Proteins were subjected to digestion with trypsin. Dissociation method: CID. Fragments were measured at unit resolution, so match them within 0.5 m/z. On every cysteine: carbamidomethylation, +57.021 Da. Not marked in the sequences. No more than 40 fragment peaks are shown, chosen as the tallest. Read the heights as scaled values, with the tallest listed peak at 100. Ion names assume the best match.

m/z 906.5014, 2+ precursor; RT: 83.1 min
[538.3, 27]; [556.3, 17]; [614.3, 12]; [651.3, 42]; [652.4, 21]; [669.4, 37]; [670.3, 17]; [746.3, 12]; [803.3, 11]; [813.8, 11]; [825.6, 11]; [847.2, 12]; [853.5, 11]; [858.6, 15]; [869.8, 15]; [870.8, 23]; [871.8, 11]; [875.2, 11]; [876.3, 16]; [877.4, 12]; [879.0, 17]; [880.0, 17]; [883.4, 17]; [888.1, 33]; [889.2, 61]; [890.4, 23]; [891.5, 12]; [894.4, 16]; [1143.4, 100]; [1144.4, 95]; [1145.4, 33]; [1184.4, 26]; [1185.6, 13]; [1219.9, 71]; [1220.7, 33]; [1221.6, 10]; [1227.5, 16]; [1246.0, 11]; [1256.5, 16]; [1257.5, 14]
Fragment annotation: y10 = 1143.4, y11 = 1256.5, b5 = 556.3, b6 = 669.4, b5-H2O = 538.3, b6-H2O = 651.3, b6-H2O M+1 = 652.4, b6 M+1 = 670.3, y11 M+1 = 1257.5
Possible identities:
1) TIEVLLPMLQLSDSPR, 60%